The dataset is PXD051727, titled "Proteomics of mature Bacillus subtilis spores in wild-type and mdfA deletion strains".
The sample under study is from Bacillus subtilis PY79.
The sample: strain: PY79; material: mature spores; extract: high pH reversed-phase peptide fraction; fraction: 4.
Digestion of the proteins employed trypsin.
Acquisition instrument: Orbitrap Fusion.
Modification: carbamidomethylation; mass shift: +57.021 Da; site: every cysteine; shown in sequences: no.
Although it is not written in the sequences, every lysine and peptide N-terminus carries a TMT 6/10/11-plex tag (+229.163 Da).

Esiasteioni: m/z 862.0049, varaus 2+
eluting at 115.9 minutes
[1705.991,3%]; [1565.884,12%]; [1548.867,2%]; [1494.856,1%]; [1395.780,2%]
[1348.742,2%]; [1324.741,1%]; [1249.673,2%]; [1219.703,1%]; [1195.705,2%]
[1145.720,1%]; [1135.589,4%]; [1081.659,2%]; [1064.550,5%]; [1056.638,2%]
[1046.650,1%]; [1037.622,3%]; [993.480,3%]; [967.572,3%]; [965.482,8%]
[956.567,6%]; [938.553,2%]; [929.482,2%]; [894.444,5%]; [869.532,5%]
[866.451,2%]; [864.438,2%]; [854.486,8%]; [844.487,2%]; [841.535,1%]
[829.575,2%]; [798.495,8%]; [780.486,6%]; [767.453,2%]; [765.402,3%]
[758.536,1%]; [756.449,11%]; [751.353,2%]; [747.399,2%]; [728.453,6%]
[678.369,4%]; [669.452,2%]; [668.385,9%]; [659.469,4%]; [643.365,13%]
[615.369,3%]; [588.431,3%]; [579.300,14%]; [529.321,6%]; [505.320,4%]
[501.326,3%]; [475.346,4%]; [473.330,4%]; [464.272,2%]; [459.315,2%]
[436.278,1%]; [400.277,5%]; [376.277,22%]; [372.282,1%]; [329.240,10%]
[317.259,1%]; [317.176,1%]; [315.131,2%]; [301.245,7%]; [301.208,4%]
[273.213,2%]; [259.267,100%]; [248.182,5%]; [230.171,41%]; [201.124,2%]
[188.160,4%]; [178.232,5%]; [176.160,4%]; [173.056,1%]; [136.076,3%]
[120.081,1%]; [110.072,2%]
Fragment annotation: 376.277: y1+ | 475.346: y2+ | 588.431: y3+ | 659.469: y4+ | 758.536: y5+ | 829.575: y6+ | 301.208: b1+ | 464.272: b2+ | 579.300: b3+ | 678.369: b4+ | 765.402: b5+ | 894.444: b6+ | 965.482: b7+ | 1064.550: b8+ | 1135.589: b9+ | 273.213: a1+ | 436.278: a2+ | 866.451: a6+ | 136.076: imm. Y | 230.171: cleaved tag
Match: AYDVSEAVALVK
Est. probability: 99%
Modifications: only the fixed ones | Elemental formula: C73[13C]8H133N15[15N]2O23 | Calculated mass: 1721.9969 Da | Bonds covered: 11 of 11 | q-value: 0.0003 | Organism: Bacillus subtilis
Probable second peptide in the scan: VAENLLSVYEK, 2+, precursor 862.01. Ions: 400.277: b2+ | 505.320: y2+ | 529.321: b3+ | 643.365: b4+ | 668.385: y3+ | 756.449: b5+ | 767.453: y4+ | 854.486: y5+ | 869.532: b6+ | 956.567: b7+ | 967.572: y6+